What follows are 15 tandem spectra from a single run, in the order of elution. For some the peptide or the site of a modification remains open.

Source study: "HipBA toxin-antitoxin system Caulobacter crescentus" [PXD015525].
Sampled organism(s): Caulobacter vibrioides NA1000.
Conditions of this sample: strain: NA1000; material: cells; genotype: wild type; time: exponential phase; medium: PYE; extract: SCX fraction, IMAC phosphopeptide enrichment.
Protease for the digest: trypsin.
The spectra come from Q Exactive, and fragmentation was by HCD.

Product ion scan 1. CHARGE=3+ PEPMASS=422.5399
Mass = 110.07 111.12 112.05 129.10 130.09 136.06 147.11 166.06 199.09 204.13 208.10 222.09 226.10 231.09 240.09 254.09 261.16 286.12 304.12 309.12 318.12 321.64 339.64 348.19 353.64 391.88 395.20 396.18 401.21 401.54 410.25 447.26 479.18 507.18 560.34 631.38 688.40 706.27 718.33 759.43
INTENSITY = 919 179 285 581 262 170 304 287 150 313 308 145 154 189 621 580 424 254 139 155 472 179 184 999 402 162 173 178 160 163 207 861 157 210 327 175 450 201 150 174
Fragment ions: 348.19 y4, 110.07 H immonium, 447.26 y5, 129.10 y1-H2O, 254.09 b4(2+), 318.12 b6(2+), 688.40 y8, 261.16 y3, 353.64 b7(2+), 560.34 y6, 204.13 y2, 147.11 y1, 166.06 b1, 130.09 y1-NH3, 507.18 b4, 706.27 b7, 631.38 y7, 759.43 y9, 479.18 a4, 309.12 b6-H2O(2+)
Leading candidate: [Formyl]-HM[Oxidation]GHAGAIVSGGK
Confidence in the match: 85%
Close rivals: n/a
Formula: C52H84N18O17S; Explained intensity: 67%; Cleavages seen: 10 of 12; Protein: Succinate--CoA ligase [ADP-forming] subunit alpha (sucD, A0A0H3C3C4); Position in protein: 248-260

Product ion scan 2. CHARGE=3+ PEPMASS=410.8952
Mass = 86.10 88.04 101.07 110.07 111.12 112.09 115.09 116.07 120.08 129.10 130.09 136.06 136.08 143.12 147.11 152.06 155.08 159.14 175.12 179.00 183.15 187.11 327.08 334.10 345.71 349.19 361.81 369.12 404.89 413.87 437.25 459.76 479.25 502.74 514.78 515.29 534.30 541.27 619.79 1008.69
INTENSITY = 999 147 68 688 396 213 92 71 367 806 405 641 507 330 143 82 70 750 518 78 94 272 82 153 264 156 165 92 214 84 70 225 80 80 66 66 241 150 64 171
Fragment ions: 86.10 L/I immonium, 175.12 y1, 136.08 Y immonium, 345.71 y5(2+), 534.30 y4, 459.76 y7(2+), 404.89 precursor-H2O(3+), 112.09 R-NH3 immonium, 349.19 b5(2+), 541.27 b4, 88.04 D immonium, 479.25 b7(2+), 437.25 y3, 101.07 Q immonium
Leading candidate: [Formyl]-QRLDRPYVR
Confidence in the match: 80%
Close rivals: n/a

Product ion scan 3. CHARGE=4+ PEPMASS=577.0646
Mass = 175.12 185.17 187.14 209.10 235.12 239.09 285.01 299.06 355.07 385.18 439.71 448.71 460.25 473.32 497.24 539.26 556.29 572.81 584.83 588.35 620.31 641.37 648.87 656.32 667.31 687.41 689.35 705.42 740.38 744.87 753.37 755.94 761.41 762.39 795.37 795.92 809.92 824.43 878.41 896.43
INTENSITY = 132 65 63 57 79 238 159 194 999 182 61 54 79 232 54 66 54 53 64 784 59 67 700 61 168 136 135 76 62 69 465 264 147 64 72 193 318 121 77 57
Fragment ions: 588.35 y5, 648.87 y11(2+), 753.37 b13(2+), 809.92 b14(2+), 755.94 y13(2+), 473.32 y4, 385.18 b3, 667.31 b6, 687.41 y6, 689.35 b12(2+), 878.41 b8-H2O, 705.42 y12(2+), 795.37 b7, 744.87 b13-NH3(2+), 539.26 b5, 439.71 b8-H2O(2+), 896.43 b8, 448.71 b8(2+), 497.24 internal-PRDQ, 572.81 precursor-NH3(4+)
Leading candidate: [Formyl]-AERPGQQTIPRDQLVDAVRK
Confidence in the match: 75%
Close rivals: n/a

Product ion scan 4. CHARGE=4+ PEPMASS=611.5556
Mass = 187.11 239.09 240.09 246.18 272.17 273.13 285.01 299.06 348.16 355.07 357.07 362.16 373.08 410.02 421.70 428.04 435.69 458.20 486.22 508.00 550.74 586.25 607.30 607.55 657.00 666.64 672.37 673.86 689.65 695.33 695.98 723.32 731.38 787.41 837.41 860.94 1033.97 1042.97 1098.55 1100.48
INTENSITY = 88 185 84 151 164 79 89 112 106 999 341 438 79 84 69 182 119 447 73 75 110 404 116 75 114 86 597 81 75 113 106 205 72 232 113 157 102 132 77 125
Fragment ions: 672.37 y12(2+), 458.20 b4, 362.16 b6(2+), 586.25 b5, 787.41 y14(2+), 723.32 b6, 860.94 y15(2+), 246.18 y2, 1042.97 b18(2+), 1100.48 b9, 435.69 b7(2+), 607.30 precursor-NH3(4+), 550.74 b9(2+), 1033.97 b18-H2O(2+), 666.64 b17(3+), 607.55 precursor-NH3(4+) iso1, 486.22 b8(2+)
Leading candidate: [Formyl]-SRADQHFTEPPPRYSEASLVK
Confidence in the match: 40%
Close rivals: n/a

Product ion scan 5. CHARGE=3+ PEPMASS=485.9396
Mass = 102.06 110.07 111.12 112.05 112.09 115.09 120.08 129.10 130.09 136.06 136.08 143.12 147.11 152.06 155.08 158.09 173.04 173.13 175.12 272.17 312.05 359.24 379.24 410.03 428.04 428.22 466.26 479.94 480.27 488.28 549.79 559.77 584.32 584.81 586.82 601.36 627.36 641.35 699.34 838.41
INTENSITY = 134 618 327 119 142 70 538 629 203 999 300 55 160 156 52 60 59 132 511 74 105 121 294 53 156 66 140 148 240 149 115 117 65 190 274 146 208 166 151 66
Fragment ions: 175.12 y1, 379.24 y6(2+), 586.82 y11(2+), 480.27 precursor-NH3(3+), 584.81 b11(2+), 641.35 b12(2+), 699.34 b7, 488.28 y4, 479.94 precursor-H2O(3+), 601.36 y5, 112.09 R-NH3 immonium, 102.06 E immonium, 359.24 y3, 549.79 y10-NH3(2+), 428.22 b4, 838.41 b8-NH3, 584.32 b6, 158.09 y1-NH3
Leading candidate: [Formyl]-VRGSGVDRLEALR
Confidence in the match: 80%
Close rivals: n/a

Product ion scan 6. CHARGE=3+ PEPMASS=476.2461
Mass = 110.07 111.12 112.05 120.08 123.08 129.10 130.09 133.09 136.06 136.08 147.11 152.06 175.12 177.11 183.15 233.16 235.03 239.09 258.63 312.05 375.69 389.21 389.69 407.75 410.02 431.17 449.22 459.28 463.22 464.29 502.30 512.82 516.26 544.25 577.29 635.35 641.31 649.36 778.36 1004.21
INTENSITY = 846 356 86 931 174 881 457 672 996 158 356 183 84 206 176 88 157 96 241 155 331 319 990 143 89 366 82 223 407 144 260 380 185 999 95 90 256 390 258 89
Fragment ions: 544.25 b4, 389.69 b6(2+), 120.08 F immonium, 129.10 y1-H2O, 110.07 H immonium, 130.09 y1-NH3, 463.22 b7(2+), 649.36 y6, 431.17 b3, 147.11 y1, 389.21 y4, 502.30 y5, 778.36 b6, 641.31 b5, 516.26 a4
Leading candidate: [Formyl]-MRDIPHFIGGQK
Confidence in the match: 75%
Close rivals: n/a

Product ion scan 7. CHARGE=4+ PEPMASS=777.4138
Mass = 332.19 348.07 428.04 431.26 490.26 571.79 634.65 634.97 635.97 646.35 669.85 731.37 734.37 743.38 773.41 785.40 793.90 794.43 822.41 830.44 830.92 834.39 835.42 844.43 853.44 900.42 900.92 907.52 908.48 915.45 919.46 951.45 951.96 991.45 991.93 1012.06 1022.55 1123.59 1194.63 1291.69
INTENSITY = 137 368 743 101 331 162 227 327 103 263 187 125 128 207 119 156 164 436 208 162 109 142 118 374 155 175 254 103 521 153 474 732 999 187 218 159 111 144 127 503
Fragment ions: 908.48 b16(2+), 1291.69 y12, 844.43 b15(2+), 490.26 b9(2+), 646.35 y12(2+), 743.38 b13(2+), 669.85 b12(2+), 793.90 b14(2+), 571.79 b10(2+), 785.40 b14-NH3(2+), 1123.59 y10, 332.19 y3, 734.37 b13-H2O(2+), 1194.63 y11, 835.42 b15-H2O(2+), 1022.55 y9, 907.52 y8, 431.26 y4
Leading candidate: [Formyl]-RAQVAGRPDYPVFTTKPATDLSYLVNAK
Confidence in the match: 35%
Close rivals: n/a

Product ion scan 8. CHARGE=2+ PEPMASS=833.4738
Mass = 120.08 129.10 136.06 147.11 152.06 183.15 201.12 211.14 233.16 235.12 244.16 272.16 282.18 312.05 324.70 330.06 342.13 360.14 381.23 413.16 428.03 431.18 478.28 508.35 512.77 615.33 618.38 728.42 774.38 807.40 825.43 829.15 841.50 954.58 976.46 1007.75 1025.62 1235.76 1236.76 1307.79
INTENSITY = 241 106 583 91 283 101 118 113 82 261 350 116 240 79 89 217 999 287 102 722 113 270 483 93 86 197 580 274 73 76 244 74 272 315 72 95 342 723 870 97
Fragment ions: 342.13 b3-H2O, 1235.76 y11, 413.16 b4-H2O, 618.38 y11(2+), 478.28 y4, 244.16 y2, 1025.62 y9, 954.58 y8, 360.14 b3, 728.42 y6, 841.50 y7, 431.18 b4, 235.12 internal-HP, 825.43 b8, 282.18 internal-API, 615.33 y5, 211.14 internal-PI, 129.10 y1-H2O, 381.23 y3, 183.15 internal-PI-CO, 508.35 internal-PIALI, 147.11 y1
Leading candidate: [Formyl]-TETAPIALILHPHPK
Confidence in the match: 90%
Close rivals: n/a
Formula: C77H124N20O21; Explained intensity: 68%; Cleavages seen: 11 of 14; Protein: Alpha/beta hydrolase family protein (CCNA_01943, A0A0H3C8L2); Position in protein: 22-36

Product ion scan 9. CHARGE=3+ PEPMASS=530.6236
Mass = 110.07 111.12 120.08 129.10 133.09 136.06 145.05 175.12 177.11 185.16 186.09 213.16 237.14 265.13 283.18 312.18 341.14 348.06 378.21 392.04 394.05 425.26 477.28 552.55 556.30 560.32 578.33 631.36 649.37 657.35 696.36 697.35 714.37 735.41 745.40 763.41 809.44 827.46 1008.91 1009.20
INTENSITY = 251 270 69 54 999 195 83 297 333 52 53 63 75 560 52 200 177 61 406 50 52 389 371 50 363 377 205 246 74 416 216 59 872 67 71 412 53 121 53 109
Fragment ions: 714.37 y6, 265.13 b2, 657.35 y5, 763.41 b7, 378.21 b3, 425.26 y3, 560.32 b5-H2O, 477.28 b4, 556.30 y4, 175.12 y1, 110.07 H immonium, 631.36 b6-H2O, 696.36 y6-H2O, 578.33 b5, 312.18 y2, 827.46 y7, 237.14 a2, 649.37 b6, 745.40 b7-H2O, 735.41 a7, 213.16 internal-LV, 697.35 y6-NH3, 809.44 y7-H2O, 186.09 internal-AN, 185.16 internal-LV-CO
Leading candidate: [Formyl]-VHLVTANLGTMLHR
Confidence in the match: 90%
Close rivals: n/a
Formula: C69H116N22O19S; Explained intensity: 71%; Cleavages seen: 12 of 13; Protein: N-succinylarginine dihydrolase 1 (astB1, Q9AAL4); Position in protein: 124-137

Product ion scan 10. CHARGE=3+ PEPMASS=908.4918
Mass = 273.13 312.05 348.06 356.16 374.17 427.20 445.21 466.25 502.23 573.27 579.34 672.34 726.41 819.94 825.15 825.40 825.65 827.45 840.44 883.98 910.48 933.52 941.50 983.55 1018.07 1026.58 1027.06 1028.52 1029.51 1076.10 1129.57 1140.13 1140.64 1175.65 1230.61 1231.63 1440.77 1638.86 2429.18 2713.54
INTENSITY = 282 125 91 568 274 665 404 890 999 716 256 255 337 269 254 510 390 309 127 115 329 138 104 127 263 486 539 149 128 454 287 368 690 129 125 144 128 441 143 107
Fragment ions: 502.23 b5, 466.25 y4, 573.27 b6, 1140.64 y22(2+) iso1, 427.20 b4-H2O, 356.16 b3-H2O, 1026.58 y19(2+), 1076.10 y20(2+), 1638.86 y15, 445.21 b4, 1140.13 y22(2+), 726.41 y6, 827.45 y7, 1129.57 y10, 273.13 b2, 374.17 b3, 819.94 y15(2+), 579.34 y5, 672.34 b7, 1028.52 y9, 933.52 y17(2+), 1175.65 y23(2+), 1440.77 y13, 840.44 b9-H2O, 1230.61 y11, 883.98 y16(2+), 941.50 y8
Leading candidate: [Formyl]-MLTAGAVSVVKPTPITTSNTFLPGHR
Confidence in the match: 90%
Close rivals: n/a
Formula: C121H199N33O36S; Explained intensity: 76%; Cleavages seen: 18 of 25; Protein: Acyl esterase protein (CCNA_00989, A0A0H3C6W3); Position in protein: 554-579

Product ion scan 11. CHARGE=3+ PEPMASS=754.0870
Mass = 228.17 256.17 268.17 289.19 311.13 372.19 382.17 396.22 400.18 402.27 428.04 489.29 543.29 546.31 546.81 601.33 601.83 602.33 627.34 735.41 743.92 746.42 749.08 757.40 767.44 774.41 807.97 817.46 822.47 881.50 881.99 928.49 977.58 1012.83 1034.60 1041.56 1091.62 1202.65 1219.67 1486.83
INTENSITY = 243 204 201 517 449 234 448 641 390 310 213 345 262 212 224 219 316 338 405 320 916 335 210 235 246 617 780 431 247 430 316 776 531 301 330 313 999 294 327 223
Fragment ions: 1091.62 y11, 743.92 y15(2+), 928.49 b9, 396.22 internal-PGLQ, 774.41 b7, 977.58 y9, 289.19 y3, 817.46 y16(2+), 627.34 b6, 489.29 y9(2+), 602.33 y12-NH3(2+) iso1, 746.42 a7, 1034.60 y10, 1219.67 y12, 735.41 y15-NH3(2+), 601.83 y12-NH3(2+), 1041.56 b10, 402.27 y4, 1202.65 y12-NH3, 767.44 y7, 228.17 a2, 757.40 b7-NH3, 372.19 internal-VNSA, 546.81 y11(2+) iso1, 1486.83 y15, 601.33 y12-H2O(2+), 546.31 y11(2+), 256.17 b2, 268.17 internal-PGL
Leading candidate: [Formyl]-KVNSAVFPGLQGGPLEHVIAAK
Confidence in the match: 75%
Close rivals: n/a

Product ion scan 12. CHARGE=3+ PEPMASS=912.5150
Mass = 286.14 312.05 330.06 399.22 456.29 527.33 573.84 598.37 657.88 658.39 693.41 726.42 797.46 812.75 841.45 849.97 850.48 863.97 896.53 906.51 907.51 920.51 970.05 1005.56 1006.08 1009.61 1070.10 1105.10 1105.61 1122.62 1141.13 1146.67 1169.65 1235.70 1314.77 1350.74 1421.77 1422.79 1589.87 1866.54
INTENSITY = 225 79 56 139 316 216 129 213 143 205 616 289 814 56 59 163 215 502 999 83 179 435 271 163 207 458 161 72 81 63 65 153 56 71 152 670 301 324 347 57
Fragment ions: 896.53 y9, 797.46 y8, 1350.74 b13, 693.41 y14(2+), 863.97 b17(2+), 1009.61 y10, 920.51 b18(2+), 1589.87 b16, 456.29 y4, 1421.77 b14, 726.42 y7, 970.05 b19(2+), 286.14 b3, 527.33 y5, 598.37 y6, 658.39 y13(2+) iso1, 1005.56 b20(2+), 1146.67 y11, 1314.77 y13, 657.88 y13(2+), 399.22 b4, 573.84 y11(2+), 906.51 precursor-H2O(3+), 1105.61 b11-NH3, 1105.10 b22(2+), 1235.70 b12, 1122.62 b11, 841.45 b8
Leading candidate: [Formyl]-TGVLTQGRPALIDAPAHLVAQAAPLAR
Confidence in the match: 75%
Close rivals: T[Formyl]GVLTQGRPALIDAPAHLVAQAAPLAR 5%

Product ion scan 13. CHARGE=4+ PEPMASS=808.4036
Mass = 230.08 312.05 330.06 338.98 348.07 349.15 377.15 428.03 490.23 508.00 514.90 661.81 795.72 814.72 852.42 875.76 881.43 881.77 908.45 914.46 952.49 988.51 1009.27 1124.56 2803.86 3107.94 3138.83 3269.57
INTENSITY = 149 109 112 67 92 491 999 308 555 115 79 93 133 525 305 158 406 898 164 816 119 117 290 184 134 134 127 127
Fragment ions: 377.15 b3, 881.77 y24(3+) iso1, 914.46 y25(3+), 490.23 b4, 814.72 y22(3+), 349.15 a3, 881.43 y24(3+), 852.42 y23(3+), 1124.56 y20(2+), 908.45 y8, 230.08 b2, 795.72 y21(3+)
Leading candidate: [Formyl]-SNFIVSIGHGTDEGLFPRNPRLDFDEAAK
Confidence in the match: 35%
Close rivals: n/a

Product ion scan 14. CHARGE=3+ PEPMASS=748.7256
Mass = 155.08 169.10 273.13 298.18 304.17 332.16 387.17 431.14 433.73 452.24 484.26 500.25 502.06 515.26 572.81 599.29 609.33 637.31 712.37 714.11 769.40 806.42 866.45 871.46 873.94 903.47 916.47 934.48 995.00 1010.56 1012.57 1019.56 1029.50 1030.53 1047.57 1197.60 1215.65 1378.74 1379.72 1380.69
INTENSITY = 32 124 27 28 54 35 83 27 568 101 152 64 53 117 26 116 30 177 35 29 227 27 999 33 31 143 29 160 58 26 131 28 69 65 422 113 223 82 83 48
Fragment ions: 866.45 y8, 433.73 y8(2+), 1047.57 b9, 769.40 y7, 1215.65 b11, 637.31 b5, 934.48 b8, 484.26 y4, 169.10 internal-PA, 515.26 y9(2+), 599.29 y5, 1197.60 y11, 387.17 b3, 1029.50 y9, 1030.53 b9-NH3, 500.25 b4, 712.37 y6, 332.16 internal-PAY, 155.08 internal-PG, 916.47 b8-H2O, 298.18 internal-PSL, 273.13 b2, 572.81 b10(2+)
Leading candidate: [Formyl]-MLNIHPSLLPAYPGLDTHAR
Confidence in the match: 85%
Close rivals: n/a
Formula: C101H158N28O28S; Explained intensity: 80%; Cleavages seen: 13 of 19; Protein: Phosphoribosylglycinamide formyltransferase (purN, A0A0H3C8S7); Position in protein: 109-128

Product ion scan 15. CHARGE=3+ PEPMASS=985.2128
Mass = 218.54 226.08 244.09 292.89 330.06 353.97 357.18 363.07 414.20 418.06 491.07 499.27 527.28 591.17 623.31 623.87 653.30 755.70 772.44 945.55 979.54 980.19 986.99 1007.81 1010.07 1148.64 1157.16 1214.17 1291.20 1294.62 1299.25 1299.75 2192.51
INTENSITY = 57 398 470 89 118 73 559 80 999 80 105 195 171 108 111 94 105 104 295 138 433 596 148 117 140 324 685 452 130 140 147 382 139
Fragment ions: 414.20 b5, 1157.16 y20(2+), 357.18 b4, 244.09 b3, 1214.17 y21(2+), 979.54 precursor-NH3(3+), 226.08 b3-H2O, 1148.64 y20-NH3(2+), 499.27 y8(2+), 527.28 b6, 623.31 b7-H2O
Leading candidate: [Formyl]-ASGLGLNPVVEGQNLRIPIPPLTEERR
Confidence in the match: 40%
Close rivals: n/a